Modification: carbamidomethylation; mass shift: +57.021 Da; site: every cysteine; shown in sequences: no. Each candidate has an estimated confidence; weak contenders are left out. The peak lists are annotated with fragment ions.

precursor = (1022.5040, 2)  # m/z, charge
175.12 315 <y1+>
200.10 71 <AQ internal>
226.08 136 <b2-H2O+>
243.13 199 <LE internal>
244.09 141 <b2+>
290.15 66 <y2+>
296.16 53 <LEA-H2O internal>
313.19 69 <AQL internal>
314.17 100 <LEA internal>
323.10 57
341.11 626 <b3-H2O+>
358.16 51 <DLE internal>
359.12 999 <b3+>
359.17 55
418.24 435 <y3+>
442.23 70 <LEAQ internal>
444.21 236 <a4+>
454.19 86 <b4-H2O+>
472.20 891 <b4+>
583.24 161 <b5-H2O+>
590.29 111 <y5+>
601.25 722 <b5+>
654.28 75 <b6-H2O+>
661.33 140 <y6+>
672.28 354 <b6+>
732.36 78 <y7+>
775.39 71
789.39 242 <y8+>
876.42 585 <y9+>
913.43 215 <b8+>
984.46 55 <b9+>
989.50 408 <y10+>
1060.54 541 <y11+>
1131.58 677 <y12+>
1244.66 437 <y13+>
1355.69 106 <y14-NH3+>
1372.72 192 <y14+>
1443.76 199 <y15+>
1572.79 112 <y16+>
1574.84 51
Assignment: [Formyl]-NTDLEAQLAALSGAAGDKDR, 90%
Formula: C83H138N26O34 | Bonds covered: 17 of 19 | Source protein: Putative Outer membrane protein, OmpA/MotB family (NITMOv2_0198, A0A0K2G6R5) | Residues: 141-160

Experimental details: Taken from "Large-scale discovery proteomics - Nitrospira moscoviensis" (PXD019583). The sample comes from Nitrospira moscoviensis. Experimental condition: strain: M-1; genome: NZ_CP011801.1; material: cells; medium: NOB mineral salts medium with nitrite; setting: membrane bioreactor, steady state; extract: membrane protein fraction (DDM solubilised). Digested with trypsin. Data were collected on Q Exactive.